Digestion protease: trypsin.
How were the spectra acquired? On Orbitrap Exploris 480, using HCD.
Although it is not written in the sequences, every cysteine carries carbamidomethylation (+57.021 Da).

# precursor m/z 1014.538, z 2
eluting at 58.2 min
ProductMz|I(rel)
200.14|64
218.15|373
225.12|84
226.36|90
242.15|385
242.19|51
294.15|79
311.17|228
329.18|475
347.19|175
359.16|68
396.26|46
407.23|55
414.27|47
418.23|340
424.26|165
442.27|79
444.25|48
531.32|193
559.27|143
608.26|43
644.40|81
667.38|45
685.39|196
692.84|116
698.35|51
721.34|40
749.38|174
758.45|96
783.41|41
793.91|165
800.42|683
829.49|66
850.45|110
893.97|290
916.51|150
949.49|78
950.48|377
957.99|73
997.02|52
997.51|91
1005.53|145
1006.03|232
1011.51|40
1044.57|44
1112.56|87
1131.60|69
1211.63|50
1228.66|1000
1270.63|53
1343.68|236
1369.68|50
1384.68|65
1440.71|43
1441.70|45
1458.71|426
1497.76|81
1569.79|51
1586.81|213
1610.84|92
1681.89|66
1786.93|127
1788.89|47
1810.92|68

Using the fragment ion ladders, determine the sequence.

Precursor: m/z 1014.538; charge: 2+; neutral mass: 2027.061 Da.

y series, C-terminal end first, starting from the mass of water plus a proton (19.018):
y2 218.15: +199.13 = possibly A + K
y3 347.19: +129.04 = E
y4 418.23: +71.04 = A
y5 531.32: +113.09 = L/I
y6 644.40: +113.08 = L/I
y7 758.45: +114.05 = N
y9 916.51: +158.06 = possibly A + S, or G + T
y10 1044.57: +128.06 = Q
y11 1131.60: +87.03 = S
y12 1228.66: +97.06 = P
y13 1343.68: +115.02 = D
y14 1458.71: +115.03 = D
y15 1586.81: +128.10 = K
y17 1786.93: +200.12 = possibly L/I + S, or T + V
The last y ion falls 241.14 short of MH+, which corresponds to possibly L/I + Q

b ladder as read from the N-terminus, with a proton (1.007) as the base:
b2 242.15: +241.14 = possibly L/I + Q
b3 329.18: +87.03 = S
b4 442.27: +113.09 = L/I
b6 685.39: +243.12 = possibly D + K, or G + W, or R + S
b7 800.42: +115.03 = D
b? 1112.56: +312.14 = an unresolved gap
b? 1270.63: +158.07 = possibly A + S, or G + T
b? 1384.68: +114.05 = N
b? 1497.76: +113.08 = L/I
b? 1610.84: +113.08 = L/I
b? 1681.89: +71.05 = A
b? 1810.92: +129.03 = E
Mass difference, last b ion to MH+ minus H2O: 199.14 = possibly A + K

What the steps support is {241.14}SLKDDPSQ{158.07}NLLAE{199.13}; they leave the rest open. Leu and Ile weigh the same, so both are written L.

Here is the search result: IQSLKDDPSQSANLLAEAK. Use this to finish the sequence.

241.14: IQ, 241.143 by calculation
158.07: SA, 158.069 by calculation
199.13: AK, 199.132 by calculation
The peptide's calculated mass is 2027.053 Da.

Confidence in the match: 99%
Peak assignments:
1228.66  y(12)
800.42  b(7)
329.18  b(3)
1458.71  y(14)
242.15  b(2)
218.15  y(2)
418.23  y(4)
893.97  y(17)++
1343.68  y(13)
1006.03  p-NH3++
311.17  b(3)-H2O
1586.81  y(15)
685.39  b(6)
531.32  y(5)
347.19  y(3)
749.38  b(14)++
793.91  y(15)++
424.26  b(4)-H2O
916.51  y(9)
1005.53  p-H2O++
1786.93  y(17)
692.84  b(13)++
850.45  y(16)++
758.45  y(7)
1610.84  b(15)
1112.56  b(10)
225.12  b(2)-NH3
644.40  y(6)
1497.76  b(14)
442.27  b(4)
949.49  y(18)-NH3++
957.99  y(18)++
1131.60  y(11)
359.16  internal KDD
1810.92  b(17)
1681.89  b(16)
1384.68  b(13)
200.14  y(2)-H2O
1270.63  b(12)
1569.79  y(15)-NH3
242.19  internal LK
1211.63  y(12)-NH3
444.25  internal SLKD
414.27  a(4)
1441.70  y(14)-H2O isotope
667.38  b(6)-H2O
1044.57  y(10)
1440.71  y(14)-H2O
721.34  y(14)-NH3++